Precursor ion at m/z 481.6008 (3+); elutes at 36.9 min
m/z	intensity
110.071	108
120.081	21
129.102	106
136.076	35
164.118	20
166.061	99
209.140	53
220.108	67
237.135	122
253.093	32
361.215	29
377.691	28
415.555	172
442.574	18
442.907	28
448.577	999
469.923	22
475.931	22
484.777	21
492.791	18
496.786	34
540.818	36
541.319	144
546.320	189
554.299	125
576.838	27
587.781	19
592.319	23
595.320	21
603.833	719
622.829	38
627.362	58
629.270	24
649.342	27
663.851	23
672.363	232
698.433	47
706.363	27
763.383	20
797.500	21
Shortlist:
* VHDNYVIRRTAV 0.90
Mods: none
Formula: C63H103N21O18
Monoisotopic mass: 1441.7790 Da
Precursor mass error: +1.1 ppm
Protein: Carbamoyl-phosphate synthase [ammonia], mitochondrial (CPS1, P31327)
Protein's organism: Homo sapiens
Precursor neutral mass: 1441.781 Da
Residues the ladder does not order: N4-Y5, V6-V12
Assigned peaks:
110.071	108	immonium H
120.081	21	?
129.102	106	?
136.076	35	immonium Y
164.118	20	?
166.061	99	?
209.140	53	a_2
220.108	67	?
237.135	122	b_2
253.093	32	int HD
361.215	29	?
377.691	28	?
415.555	172	?
442.574	18	?
442.907	28	?
448.577	999	y_11^3
469.923	22	?
475.931	22	?
484.777	21	?
492.791	18	?
496.786	34	?
540.818	36	?
541.319	144	?
546.320	189	y_9^2
554.299	125	?
576.838	27	?
587.781	19	?
592.319	23	?
595.320	21	y_10-17^2
603.833	719	y_10^2
622.829	38	?
627.362	58	?
629.270	24	b_5
649.342	27	?
663.851	23	y_11-17^2
672.363	232	y_11^2
698.433	47	y_6-17
706.363	27	?
763.383	20	?
797.500	21	y_7-17

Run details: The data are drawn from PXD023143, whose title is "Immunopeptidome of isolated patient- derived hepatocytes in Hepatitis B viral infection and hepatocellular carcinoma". The sample was prepared from Homo sapiens. Protease: none. Mass spectrometer Orbitrap Fusion Lumos, fragmentation HCD.